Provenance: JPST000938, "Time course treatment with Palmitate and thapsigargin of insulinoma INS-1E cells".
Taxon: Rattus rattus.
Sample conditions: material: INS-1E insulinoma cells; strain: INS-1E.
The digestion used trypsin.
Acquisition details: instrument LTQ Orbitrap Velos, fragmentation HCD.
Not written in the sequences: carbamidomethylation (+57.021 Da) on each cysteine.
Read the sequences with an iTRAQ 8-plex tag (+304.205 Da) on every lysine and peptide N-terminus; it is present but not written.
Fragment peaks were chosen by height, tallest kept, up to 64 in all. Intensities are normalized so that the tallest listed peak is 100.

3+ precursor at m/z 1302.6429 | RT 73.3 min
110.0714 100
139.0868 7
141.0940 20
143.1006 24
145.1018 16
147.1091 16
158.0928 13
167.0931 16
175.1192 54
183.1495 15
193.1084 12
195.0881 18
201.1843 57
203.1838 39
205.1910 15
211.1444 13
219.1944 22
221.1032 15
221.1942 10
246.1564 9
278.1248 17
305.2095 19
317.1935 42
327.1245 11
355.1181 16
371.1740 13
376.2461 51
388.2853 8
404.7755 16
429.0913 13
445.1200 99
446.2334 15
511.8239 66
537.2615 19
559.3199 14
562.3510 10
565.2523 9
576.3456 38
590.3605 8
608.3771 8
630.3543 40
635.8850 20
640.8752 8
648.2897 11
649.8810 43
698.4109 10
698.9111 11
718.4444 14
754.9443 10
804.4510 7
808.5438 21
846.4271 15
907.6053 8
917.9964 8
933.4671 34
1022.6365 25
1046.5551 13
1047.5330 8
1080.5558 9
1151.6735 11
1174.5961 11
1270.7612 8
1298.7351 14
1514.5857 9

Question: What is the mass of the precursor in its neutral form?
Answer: 3904.907 Da; that is (m/z − 1.00728) times 3.

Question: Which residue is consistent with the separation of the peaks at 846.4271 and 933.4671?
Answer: The difference is 87.0400, which corresponds to serine (S), residue mass 87.0320.

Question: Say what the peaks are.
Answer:
175.1192	y1 +R
246.1564	y2 +A
317.1935	y3 +A
446.2334	y4 +E
559.3199	y5 +L
630.3543	y6 +A
846.4271	y8 +SE
933.4671	y9 +S
1046.5551	y10 +L
1174.5961	y11 +Q
376.2461	b1 +A
808.5438	b2 +K
404.7755	b2++
907.6053	b3 +V
1022.6365	b4 +D
511.8239	b4++
1151.6735	b5 +E
576.3456	b5++
1298.7351	b6 +F
649.8810	b6++
698.4109	b7++ +P
754.9443	b8++ +L
158.0928	y1-NH3
640.8752	b6-H2O++
1270.7612	a6
167.0931	int GH-CO
183.1495	int PL-CO
195.0881	int GH
211.1444	int PL
355.1181	int CGH
371.1740	int PLC
565.2523	int PLCGH
110.0714	immonium H
305.2095	cleaved tag
698.9111	b7++ 13C

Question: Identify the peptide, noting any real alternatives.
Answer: AKVDEFPLCGHM(ox)VSDEYEQLSSEALEAAR (confidence 0.99)